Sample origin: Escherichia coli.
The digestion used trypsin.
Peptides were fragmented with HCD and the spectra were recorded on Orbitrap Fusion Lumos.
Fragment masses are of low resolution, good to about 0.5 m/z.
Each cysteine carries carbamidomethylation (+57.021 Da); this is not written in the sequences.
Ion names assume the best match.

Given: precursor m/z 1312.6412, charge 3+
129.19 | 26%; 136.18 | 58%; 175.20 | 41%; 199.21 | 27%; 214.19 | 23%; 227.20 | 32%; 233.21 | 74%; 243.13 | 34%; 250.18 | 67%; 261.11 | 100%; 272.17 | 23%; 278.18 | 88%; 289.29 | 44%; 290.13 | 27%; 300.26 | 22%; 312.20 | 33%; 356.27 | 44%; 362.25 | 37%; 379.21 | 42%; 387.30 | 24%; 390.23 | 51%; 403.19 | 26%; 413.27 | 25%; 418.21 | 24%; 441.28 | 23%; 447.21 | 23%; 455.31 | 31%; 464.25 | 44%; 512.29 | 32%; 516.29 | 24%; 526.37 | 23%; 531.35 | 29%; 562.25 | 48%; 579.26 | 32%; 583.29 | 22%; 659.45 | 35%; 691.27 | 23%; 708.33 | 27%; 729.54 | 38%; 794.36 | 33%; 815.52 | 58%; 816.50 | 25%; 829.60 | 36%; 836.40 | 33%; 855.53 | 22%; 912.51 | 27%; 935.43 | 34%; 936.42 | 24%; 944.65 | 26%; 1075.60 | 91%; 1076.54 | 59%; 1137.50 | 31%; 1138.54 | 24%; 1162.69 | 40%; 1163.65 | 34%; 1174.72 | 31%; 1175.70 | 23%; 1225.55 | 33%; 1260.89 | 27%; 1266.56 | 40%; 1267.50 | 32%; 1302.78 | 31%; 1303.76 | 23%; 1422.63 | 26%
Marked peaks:
mz,ion
175.20,y1 +R
289.29,y2 +N
418.21,y3 +E
531.35,y4 +L
659.45,y5 +K
815.52,y7 +GV
944.65,y8 +E
1075.60,y9 +M
1174.72,y10 +V
1302.78,y11 +K
1225.55,y22²⁺
1260.89,y23²⁺ +A
278.18,b2 +NY
379.21,b3 +T
413.27,b7²⁺
272.17,y2-NH3
261.11,b2-NH3
250.18,a2
912.51,a8
1422.63,b26-H2O²⁺ or b26-NH3²⁺
136.18,immonium Y
816.50,y7+i
1076.54,y9+i
1175.70,y10+i
1303.76,y11+i
Best match: NYTPYEGDESFLAGATEATTTLWDKVMEGVKLENR (90%)
Calculated monoisotopic mass: 3934.8571 Da; Precursor error: +11.3 ppm; Cleavages seen: 15 of 34; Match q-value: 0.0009; Protein: Formate acetyltransferase 1 (pflB, P09373); Location: 33-67; Neutral mass: 3934.902 Da; Order not fixed by the main ion series: N1-Y2, P4-G7, D8-L12, G14-D24, G29-V30